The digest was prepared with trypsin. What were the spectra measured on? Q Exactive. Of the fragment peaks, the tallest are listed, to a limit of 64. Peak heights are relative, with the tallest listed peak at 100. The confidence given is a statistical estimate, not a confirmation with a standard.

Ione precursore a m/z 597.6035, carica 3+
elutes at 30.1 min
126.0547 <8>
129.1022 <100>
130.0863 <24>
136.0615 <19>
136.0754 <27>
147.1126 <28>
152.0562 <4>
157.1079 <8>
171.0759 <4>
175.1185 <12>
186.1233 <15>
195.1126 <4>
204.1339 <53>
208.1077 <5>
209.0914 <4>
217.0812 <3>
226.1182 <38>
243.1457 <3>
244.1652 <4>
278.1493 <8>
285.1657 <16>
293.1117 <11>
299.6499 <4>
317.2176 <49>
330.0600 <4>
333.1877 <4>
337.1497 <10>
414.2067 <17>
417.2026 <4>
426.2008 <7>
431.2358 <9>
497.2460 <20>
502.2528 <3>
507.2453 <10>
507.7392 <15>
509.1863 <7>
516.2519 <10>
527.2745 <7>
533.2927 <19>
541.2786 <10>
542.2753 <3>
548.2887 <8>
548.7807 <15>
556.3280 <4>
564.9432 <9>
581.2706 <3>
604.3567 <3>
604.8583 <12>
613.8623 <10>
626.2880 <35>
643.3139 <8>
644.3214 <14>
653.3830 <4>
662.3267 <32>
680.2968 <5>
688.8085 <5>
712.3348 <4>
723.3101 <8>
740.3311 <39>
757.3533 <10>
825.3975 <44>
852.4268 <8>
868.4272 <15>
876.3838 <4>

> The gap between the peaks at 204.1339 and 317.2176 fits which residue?
With a residue mass of 113.0841, leucine or isoleucine (L/I) matches the gap of 113.0837.

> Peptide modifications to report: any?
Yes. Reportable: phosphorylation on T4.

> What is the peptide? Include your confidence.
RQET[Phospho]ENKYETDLGK (almost certain, 99%)

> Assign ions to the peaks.
129.10 -> y1-H2O; 130.09 -> y1-NH3; 136.08 -> immonium Y; 147.11 -> y1; 186.12 -> y2-H2O; 204.13 -> y2; 217.08 -> int. TD; 243.15 -> int. NK; 285.17 -> b2; 293.11 -> int. YE; 317.22 -> y3; 414.21 -> b3; 497.25 -> b4-H3PO4; 509.19 -> int. YETD; 516.25 -> b8-H3PO4(2+); 533.29 -> y5; 564.94 -> prec-H3PO4(3+); 626.29 -> b5-H3PO4; 644.32 -> y6-H2O; 680.30 -> y11-H2O(2+); 688.81 -> b11-H3PO4(2+); 740.33 -> b6-H3PO4; 825.40 -> y7; 868.43 -> b7-H3PO4

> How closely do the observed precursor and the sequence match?
The m/z calculates to 597.6034, so the error is +0.2 ppm.